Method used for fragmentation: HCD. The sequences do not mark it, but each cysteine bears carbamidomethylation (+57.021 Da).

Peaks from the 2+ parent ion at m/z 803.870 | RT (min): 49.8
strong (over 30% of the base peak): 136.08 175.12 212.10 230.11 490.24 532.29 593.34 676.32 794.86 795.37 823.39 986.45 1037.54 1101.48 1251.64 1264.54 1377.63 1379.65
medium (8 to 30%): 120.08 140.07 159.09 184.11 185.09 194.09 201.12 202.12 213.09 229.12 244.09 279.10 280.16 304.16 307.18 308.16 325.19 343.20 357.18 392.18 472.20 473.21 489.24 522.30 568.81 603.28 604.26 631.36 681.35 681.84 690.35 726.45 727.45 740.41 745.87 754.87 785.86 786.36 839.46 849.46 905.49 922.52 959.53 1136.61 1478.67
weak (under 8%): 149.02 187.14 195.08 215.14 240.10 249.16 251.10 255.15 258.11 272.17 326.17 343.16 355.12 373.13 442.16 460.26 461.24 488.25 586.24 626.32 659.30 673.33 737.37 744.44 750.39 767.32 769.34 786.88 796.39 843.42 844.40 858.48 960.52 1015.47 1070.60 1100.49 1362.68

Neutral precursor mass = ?
1605.725 Da, i.e. (m/z − 1.00728) × 2.

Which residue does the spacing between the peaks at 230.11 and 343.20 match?
Between the peaks lies a gap of 113.09, matching leucine or isoleucine (L/I), for which the residue mass is 113.08.

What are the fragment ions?
1101.48 y7; 986.45 y6; 1264.54 y8; 136.08 imm. Y; 1377.63 y9; 823.39 y5; 676.32 y4; 175.12 y1; 795.37 precursor-H2O++ isotope; 212.10 b2-H2O; 490.24 y3; 794.86 precursor-H2O++; 230.11 b2; 325.19 b3-H2O; 604.26 b5-NH3; 120.08 imm. F; 603.28 b5-H2O; 202.12 a2; 304.16 y2; 279.10 int. YD; 392.18 int. LYD; 489.24 b4-NH3; 343.20 b3; 213.09 b2-NH3; 473.21 y3-NH3; 1478.67 y10; 159.09 imm. W; 659.30 y4-NH3; 326.17 b3-NH3; 442.16 int. YDY; 488.25 b4-H2O; 215.14 int. TL; 767.32 b6-NH3; 251.10 int. YD-CO; 187.14 int. TL-CO

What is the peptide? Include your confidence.
QTLYDYFWWER (99%)